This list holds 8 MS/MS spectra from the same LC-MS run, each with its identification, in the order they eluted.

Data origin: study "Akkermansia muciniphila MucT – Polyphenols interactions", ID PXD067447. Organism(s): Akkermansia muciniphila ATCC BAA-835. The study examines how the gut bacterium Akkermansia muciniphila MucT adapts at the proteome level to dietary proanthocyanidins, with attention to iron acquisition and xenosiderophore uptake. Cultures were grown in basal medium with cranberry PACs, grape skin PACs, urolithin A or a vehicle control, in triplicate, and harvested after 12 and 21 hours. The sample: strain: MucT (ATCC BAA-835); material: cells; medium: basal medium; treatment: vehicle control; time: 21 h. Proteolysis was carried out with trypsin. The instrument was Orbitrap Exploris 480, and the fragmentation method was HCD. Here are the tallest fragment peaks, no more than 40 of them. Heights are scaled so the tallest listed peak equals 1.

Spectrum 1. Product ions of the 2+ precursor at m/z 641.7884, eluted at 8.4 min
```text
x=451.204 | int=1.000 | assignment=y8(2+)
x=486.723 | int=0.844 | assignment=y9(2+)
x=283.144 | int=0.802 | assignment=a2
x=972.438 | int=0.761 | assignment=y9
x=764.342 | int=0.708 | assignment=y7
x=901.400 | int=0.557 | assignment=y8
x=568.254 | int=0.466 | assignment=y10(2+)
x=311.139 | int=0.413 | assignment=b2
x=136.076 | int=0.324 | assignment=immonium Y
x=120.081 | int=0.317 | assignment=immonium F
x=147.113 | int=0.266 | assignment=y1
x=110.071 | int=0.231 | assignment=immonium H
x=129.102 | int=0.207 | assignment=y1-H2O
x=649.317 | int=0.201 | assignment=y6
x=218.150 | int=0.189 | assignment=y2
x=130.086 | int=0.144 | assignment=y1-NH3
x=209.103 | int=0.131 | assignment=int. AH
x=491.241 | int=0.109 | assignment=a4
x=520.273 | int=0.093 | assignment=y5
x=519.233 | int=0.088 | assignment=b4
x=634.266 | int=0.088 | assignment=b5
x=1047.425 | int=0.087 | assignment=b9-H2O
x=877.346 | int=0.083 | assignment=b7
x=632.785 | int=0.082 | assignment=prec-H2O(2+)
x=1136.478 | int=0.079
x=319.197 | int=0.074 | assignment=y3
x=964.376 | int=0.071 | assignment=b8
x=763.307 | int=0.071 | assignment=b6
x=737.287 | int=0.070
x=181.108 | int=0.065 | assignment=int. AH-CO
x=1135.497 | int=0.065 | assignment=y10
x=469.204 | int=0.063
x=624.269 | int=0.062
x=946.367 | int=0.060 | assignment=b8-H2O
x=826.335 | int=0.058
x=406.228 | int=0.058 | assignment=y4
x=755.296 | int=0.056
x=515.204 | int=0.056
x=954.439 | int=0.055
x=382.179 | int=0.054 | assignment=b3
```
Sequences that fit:
* FYAHDENSTAK [very strong]

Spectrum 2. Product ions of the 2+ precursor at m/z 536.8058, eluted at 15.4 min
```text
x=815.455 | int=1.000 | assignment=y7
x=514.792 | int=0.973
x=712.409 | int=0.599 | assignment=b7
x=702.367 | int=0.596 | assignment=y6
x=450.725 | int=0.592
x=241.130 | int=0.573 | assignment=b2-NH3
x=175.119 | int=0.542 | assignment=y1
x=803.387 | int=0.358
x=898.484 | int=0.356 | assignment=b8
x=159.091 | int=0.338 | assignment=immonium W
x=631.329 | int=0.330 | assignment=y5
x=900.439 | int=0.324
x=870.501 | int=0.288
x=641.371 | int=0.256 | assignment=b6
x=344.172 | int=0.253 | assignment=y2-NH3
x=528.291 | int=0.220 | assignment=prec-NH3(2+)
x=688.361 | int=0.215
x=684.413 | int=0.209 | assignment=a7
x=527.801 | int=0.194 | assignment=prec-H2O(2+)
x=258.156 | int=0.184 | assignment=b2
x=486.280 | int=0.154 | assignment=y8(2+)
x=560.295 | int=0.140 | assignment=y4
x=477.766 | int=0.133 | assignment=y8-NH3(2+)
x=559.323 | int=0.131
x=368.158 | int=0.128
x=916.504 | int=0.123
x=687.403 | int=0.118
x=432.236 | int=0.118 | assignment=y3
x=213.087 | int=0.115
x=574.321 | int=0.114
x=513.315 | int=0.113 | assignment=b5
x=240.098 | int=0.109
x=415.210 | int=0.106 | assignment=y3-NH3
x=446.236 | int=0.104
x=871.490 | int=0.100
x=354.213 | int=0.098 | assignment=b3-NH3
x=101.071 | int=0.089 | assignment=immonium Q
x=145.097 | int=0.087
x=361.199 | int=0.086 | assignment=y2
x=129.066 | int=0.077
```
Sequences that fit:
* TRLAAQAWR [very strong]
Probable second peptide in the scan: ATPDELEAAR (2+, m/z 536.77): 446.24 [y4], 559.32 [y5], 688.36 [y6], 803.39 [y7], 900.44 [y8]

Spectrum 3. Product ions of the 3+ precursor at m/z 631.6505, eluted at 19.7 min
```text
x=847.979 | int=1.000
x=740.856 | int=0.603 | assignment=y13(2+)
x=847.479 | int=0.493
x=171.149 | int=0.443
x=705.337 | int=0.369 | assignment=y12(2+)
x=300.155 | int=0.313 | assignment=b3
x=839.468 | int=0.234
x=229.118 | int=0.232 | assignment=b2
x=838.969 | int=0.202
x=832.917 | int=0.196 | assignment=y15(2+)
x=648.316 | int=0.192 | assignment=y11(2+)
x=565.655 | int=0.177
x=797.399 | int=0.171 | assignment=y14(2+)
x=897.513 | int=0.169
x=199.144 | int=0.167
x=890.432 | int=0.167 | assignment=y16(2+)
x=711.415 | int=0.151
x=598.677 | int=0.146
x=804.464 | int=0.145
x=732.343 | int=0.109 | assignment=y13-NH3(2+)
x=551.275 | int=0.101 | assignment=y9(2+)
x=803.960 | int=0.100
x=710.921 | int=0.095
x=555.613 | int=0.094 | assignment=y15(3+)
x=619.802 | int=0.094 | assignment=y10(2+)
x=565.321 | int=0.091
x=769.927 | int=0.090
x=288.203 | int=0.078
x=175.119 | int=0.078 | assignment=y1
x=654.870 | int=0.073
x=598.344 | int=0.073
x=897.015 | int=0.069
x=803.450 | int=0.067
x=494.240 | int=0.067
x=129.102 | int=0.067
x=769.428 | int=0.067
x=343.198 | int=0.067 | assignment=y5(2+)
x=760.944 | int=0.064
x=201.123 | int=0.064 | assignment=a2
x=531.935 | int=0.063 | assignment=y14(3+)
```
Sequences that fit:
* LDALANGHGTEEAPRWR [very strong]

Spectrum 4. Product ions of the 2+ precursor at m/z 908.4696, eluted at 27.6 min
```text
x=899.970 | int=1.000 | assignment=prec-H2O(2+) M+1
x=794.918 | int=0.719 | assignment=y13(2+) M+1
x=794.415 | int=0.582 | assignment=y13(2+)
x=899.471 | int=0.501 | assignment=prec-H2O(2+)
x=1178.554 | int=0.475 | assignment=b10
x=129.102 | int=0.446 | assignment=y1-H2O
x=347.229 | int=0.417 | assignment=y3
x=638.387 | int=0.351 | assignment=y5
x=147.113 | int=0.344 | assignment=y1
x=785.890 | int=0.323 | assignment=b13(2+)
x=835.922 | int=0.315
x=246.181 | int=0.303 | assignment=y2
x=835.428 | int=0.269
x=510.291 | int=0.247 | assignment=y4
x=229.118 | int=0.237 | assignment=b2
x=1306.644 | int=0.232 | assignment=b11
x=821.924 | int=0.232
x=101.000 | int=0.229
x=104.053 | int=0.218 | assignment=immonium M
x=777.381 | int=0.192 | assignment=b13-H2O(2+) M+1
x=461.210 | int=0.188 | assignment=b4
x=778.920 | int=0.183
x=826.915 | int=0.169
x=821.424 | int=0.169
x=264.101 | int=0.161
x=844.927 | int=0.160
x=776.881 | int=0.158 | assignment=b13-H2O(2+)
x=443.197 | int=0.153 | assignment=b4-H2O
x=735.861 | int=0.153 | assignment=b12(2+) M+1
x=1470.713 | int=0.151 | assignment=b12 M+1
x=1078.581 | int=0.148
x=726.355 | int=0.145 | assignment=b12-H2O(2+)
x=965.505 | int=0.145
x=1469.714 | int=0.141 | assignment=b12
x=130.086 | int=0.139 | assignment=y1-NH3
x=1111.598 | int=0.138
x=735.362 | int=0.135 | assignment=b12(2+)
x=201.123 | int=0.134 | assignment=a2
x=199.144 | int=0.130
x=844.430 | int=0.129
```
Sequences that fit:
* LDMTMLTRTDKYTVK [very strong]

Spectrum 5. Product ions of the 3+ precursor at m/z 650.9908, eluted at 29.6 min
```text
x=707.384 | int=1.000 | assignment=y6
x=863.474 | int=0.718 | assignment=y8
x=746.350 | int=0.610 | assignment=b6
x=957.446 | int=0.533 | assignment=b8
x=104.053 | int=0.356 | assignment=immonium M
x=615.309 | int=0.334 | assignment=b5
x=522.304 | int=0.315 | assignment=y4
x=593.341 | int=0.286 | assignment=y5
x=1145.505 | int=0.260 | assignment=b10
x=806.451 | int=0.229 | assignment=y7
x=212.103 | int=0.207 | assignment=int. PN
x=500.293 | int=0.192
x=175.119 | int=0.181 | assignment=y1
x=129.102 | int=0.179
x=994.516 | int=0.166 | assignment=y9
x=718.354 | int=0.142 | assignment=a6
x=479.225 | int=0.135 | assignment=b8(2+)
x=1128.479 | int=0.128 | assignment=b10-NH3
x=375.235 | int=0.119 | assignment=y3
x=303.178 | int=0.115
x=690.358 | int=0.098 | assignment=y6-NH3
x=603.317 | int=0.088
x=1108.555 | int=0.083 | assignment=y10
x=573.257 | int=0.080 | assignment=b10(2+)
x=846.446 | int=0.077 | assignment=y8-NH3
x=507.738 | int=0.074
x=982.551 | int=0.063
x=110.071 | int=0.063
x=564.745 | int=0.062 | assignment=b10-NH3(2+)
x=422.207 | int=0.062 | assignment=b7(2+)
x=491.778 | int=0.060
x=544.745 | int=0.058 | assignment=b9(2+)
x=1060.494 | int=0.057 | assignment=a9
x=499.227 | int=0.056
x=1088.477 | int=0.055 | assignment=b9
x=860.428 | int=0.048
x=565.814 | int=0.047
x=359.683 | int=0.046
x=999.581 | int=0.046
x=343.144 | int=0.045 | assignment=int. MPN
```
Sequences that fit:
* LTREDMPNMGVNAFTVR [very strong]

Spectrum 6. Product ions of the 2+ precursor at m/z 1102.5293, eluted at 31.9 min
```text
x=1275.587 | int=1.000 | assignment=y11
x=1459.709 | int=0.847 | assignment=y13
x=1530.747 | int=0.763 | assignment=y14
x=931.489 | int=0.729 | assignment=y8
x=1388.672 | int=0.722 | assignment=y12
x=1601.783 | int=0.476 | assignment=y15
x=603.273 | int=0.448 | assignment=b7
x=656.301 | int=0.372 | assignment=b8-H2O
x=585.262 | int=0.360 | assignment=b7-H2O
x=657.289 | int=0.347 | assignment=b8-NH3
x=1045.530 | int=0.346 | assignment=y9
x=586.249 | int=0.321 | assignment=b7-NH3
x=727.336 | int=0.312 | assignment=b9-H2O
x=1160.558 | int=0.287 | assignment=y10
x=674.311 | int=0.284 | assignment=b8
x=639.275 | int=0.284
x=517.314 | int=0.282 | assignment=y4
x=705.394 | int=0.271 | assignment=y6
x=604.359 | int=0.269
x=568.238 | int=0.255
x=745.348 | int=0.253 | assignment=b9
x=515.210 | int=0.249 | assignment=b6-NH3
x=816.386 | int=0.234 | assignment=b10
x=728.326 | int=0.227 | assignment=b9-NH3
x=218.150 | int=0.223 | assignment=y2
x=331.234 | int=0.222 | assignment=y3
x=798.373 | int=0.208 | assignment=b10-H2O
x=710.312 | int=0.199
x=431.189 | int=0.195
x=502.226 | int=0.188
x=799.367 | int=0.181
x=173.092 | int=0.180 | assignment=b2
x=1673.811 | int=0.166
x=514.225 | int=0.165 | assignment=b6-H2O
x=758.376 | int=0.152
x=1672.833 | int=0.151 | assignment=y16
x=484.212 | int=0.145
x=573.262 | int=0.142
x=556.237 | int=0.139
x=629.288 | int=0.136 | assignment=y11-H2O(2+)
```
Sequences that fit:
* TATSGNAAAAIDDNPETSWLAK [very strong]

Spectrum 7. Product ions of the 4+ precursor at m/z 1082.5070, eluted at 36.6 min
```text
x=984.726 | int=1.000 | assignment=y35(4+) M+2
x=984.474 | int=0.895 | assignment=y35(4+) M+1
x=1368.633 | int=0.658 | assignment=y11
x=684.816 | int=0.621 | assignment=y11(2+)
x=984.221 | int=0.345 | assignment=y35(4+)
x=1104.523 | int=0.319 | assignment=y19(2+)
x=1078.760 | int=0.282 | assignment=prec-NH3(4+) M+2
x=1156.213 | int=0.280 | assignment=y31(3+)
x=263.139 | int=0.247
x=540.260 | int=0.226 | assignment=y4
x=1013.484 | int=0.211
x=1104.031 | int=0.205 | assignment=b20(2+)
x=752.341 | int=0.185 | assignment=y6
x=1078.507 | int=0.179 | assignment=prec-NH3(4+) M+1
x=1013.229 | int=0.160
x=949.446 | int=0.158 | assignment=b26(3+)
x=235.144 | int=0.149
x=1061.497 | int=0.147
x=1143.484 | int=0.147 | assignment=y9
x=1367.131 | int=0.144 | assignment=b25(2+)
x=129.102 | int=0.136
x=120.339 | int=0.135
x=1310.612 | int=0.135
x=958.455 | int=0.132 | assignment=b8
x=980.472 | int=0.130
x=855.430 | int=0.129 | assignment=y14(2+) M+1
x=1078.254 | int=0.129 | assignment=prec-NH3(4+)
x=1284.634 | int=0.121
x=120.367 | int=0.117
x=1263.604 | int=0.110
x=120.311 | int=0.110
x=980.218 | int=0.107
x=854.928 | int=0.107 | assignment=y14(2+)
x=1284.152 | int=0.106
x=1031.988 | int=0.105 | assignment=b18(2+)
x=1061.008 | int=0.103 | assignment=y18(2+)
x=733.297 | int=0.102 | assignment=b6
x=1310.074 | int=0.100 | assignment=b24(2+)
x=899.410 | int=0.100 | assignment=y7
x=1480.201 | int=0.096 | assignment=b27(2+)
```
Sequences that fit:
* MFDPNQKPDTARAENSIFGSPEADNLLPKDEFPDYAMR [strong]

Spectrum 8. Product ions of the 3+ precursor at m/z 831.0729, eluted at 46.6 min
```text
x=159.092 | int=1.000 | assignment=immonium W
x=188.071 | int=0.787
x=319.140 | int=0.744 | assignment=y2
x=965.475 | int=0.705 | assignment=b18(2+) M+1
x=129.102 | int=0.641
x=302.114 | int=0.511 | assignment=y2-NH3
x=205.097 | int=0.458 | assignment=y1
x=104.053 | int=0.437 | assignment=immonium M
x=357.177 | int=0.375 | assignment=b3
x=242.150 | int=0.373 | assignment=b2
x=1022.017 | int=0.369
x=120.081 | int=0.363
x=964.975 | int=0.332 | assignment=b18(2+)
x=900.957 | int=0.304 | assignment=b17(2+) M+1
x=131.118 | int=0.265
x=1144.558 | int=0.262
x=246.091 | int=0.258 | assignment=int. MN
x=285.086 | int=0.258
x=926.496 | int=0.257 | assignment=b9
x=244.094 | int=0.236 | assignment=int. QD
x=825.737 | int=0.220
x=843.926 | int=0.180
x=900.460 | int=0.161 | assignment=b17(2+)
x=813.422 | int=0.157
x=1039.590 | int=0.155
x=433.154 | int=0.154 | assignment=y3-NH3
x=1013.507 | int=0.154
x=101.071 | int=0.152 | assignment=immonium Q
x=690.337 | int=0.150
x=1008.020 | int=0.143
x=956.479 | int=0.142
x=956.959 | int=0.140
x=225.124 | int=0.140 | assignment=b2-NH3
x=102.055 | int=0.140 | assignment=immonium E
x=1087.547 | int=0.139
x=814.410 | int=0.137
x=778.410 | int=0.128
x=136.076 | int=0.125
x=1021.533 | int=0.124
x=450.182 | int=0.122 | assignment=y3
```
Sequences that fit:
* LQDAAEKGLKTGNDLMNELMNW [strong]